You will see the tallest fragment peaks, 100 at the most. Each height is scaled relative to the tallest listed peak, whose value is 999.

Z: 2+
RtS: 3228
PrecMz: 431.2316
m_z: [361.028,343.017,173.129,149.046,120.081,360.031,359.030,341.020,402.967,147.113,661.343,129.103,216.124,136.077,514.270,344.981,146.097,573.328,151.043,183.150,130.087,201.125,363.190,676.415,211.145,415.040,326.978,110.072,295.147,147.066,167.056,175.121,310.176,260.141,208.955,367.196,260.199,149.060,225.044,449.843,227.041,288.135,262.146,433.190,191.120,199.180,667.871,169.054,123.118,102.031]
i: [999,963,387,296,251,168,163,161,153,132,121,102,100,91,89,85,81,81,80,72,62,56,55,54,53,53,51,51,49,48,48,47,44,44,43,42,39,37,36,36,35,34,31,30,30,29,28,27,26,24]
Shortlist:
1. SLFFGYK (99%)
Modifications: none | Calculated monoisotopic mass: 860.4432 Da | Precursor mass error: +6.3 ppm | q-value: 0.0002 | Source protein: Mitochondrial magnesium exporter 1 (MME1, Q03829) | Protein positions: 211-217 | Organism: Saccharomyces cerevisiae | Observed mass: 860.449 Da | Order not shown by the fragments: S1-L2
Annotated peaks: 147.113: y1; 310.176: y2; 367.196: y3; 514.270: y4; 661.343: y5; 201.125: b2; 129.103: y1-H2O; 130.087: y1-NH3; 173.129: a2; 120.081: Imm-F; 136.077: Imm-Y

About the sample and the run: Sample source (organism): Saccharomyces cerevisiae. The sample: material: mitochondria; genotype: fmp40 deletion; method: Orbitrap Exploris 480, DDA positive mode. Enzyme used for proteolysis: trypsin. Spectra were acquired by HCD fragmentation.